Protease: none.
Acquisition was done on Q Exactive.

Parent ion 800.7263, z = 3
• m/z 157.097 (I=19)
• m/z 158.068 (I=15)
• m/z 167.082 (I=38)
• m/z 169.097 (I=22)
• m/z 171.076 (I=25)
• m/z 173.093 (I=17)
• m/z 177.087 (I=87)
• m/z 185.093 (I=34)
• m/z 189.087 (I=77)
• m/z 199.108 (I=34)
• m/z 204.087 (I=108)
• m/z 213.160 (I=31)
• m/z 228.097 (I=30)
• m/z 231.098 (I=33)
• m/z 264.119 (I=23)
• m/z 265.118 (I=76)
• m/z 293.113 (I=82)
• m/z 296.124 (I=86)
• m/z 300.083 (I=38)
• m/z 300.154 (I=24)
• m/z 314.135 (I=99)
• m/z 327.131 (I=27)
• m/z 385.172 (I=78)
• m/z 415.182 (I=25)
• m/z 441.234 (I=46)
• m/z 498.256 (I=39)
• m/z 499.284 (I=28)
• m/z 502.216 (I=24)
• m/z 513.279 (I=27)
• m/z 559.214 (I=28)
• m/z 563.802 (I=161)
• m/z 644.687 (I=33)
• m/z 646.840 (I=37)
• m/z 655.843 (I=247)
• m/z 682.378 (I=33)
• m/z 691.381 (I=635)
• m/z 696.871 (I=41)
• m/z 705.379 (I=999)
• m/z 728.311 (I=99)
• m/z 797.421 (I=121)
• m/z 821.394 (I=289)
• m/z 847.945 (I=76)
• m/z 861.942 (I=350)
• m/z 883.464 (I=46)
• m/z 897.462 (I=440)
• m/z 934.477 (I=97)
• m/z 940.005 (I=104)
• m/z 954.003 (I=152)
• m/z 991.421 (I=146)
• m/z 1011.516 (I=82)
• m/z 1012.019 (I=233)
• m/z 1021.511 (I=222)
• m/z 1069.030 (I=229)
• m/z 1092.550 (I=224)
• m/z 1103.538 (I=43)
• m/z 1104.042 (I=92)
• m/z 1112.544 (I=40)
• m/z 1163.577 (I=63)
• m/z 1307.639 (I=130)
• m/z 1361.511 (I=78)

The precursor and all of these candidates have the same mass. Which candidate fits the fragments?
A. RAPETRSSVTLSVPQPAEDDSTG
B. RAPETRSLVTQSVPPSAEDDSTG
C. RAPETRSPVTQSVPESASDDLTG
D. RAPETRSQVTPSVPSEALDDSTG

Choice D, RAPETRSQVTPSVPSEALDDSTG. For the b and y ions, the match counts are 6 for A, 6 for B, 7 for C and 14 for D.

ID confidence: 99%
Peak annotations:
* 705.379 = b13++
* 897.462 = b17++
* 861.942 = b16++
* 655.843 = b12++
* 1069.030 = b20++
* 563.802 = b10++
* 954.003 = b18++
* 991.421 = y10
* 797.421 = b15++
* 314.135 = int PSE
* 1104.042 = b21-NH3++
* 177.087 = y2
* 296.124 = int PSE-H2O
* 1011.516 = b19++
* 385.172 = int PSEA
* 189.087 = int ST
* 1103.538 = b21-H2O++
* 696.871 = b13-NH3++
* 1112.544 = b21++
* 498.256 = int PSEAL
* 167.082 = int PS-H2O
* 646.840 = b12-H2O++
* 199.108 = int TP
* 185.093 = int PS
* 231.098 = int ET
* 513.279 = b9++
* 415.182 = int ALDD
* 171.076 = int ST-H2O
* 300.154 = int ALD
* 264.119 = y3
* 169.097 = int AP
* 157.097 = int PS-CO